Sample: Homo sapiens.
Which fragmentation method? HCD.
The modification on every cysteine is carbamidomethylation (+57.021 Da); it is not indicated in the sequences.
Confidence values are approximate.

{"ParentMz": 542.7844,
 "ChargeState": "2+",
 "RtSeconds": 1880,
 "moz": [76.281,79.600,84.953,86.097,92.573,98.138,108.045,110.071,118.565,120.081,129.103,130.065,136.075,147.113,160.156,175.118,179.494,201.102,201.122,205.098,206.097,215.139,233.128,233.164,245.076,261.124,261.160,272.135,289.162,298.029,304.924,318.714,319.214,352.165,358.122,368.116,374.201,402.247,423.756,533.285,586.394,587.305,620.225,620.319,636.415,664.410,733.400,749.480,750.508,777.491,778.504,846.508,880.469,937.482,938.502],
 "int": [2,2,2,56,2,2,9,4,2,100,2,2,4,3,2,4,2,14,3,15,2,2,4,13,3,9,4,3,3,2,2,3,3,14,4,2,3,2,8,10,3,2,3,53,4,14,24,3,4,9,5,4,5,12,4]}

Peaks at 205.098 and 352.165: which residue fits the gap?
Peak-to-peak difference 147.067; matches phenylalanine (F), residue mass 147.068.

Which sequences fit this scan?
FGFISMINR, firm, 99%

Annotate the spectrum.
175.118 y1, 289.162 y2, 402.247 y3, 533.285 y4, 620.319 y5, 733.400 y6, 880.469 y7, 937.482 y8, 205.098 b2, 352.165 b3, 272.135 y2-17, 201.122 internal IS, 233.164 internal FI-28, 261.160 internal FI, 86.097 imm(L/I), 120.081 imm(F)

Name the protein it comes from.
Protein lin-28 homolog B (LIN28B, Q6ZN17), residues 43 to 51.